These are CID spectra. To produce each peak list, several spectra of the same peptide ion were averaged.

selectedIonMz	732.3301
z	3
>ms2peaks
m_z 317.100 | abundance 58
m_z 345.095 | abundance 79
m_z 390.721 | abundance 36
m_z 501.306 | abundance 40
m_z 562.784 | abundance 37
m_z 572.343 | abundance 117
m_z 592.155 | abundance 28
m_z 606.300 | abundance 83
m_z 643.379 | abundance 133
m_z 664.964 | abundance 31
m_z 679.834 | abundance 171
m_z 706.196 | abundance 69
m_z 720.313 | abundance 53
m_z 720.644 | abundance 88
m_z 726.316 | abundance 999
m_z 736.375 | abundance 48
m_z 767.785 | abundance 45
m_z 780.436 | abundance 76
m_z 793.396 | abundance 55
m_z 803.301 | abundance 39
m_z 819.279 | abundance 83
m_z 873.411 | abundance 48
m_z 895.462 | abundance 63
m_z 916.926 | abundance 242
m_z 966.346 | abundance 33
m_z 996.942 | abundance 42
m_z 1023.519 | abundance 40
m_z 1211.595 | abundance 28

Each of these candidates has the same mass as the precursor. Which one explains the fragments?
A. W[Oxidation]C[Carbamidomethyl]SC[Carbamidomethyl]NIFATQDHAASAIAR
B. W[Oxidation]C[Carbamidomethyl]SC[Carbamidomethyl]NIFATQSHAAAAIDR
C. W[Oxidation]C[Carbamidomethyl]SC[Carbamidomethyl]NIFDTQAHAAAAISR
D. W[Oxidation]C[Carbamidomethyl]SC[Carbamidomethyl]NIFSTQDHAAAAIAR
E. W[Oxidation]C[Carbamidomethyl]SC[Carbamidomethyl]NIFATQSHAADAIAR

D; W[Oxidation]C[Carbamidomethyl]SC[Carbamidomethyl]NIFSTQDHAAAAIAR.

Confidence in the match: very strong
Labelled peaks:
* 345.095 = b2-H2O
* 390.721 = y8++
* 501.306 = y5
* 562.784 = y11++
* 572.343 = y6
* 592.155 = b4-H2O
* 606.300 = y12++
* 643.379 = y7
* 664.964 = y18+++
* 679.834 = y13++
* 706.196 = b5-H2O
* 726.316 = prec-H2O+++
* 736.375 = y14++
* 767.785 = b12-H2O++
* 780.436 = y8
* 793.396 = y15++
* 803.301 = b13-H2O++
* 819.279 = b6-H2O
* 873.411 = y16++
* 895.462 = y9
* 916.926 = y17++
* 966.346 = b7-H2O
* 996.942 = y18++
* 1023.519 = y10
* 1211.595 = y12